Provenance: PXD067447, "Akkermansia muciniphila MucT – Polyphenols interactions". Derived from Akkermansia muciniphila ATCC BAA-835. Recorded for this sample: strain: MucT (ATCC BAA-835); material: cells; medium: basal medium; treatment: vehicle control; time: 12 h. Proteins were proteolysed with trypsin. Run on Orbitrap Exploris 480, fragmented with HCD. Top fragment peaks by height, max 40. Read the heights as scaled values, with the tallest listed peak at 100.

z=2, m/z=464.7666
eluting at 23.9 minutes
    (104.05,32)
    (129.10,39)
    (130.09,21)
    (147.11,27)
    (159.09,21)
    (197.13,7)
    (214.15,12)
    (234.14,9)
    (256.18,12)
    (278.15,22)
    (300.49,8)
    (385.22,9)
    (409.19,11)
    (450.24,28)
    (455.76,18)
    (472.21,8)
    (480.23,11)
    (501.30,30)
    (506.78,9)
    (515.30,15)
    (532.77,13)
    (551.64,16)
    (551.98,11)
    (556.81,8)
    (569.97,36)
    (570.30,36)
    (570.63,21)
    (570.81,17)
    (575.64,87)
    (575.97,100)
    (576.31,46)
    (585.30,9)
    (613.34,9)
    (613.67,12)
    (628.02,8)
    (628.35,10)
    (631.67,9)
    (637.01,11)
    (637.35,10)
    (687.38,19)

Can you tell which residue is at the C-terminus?
Residue: lysine (K).

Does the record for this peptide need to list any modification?
The answer is no.

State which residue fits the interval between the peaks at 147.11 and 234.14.
Between the peaks lies a gap of 87.03, matching serine (S), for which the residue mass is 87.03.

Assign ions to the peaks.
- 147.11: y(1)
- 234.14: y(2)
- 501.30: y(5)
- 687.38: y(6)
- 129.10: y(1)-H2O
- 130.09: y(1)-NH3
- 214.15: a(2)
- 455.76: precursor-H2O^2
- 159.09: imm W

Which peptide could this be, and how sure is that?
{"QIWPAVSK": 0.99}

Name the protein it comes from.
ABC transporter related (Amuc_0003, B2UL61), residues 108 to 115.

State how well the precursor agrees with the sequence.
m/z calculated: 464.7662. Resulting error: +0.9 ppm.

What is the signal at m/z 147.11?
That peak, m/z 147.11, is y(1): the last residue (K), charge 1+.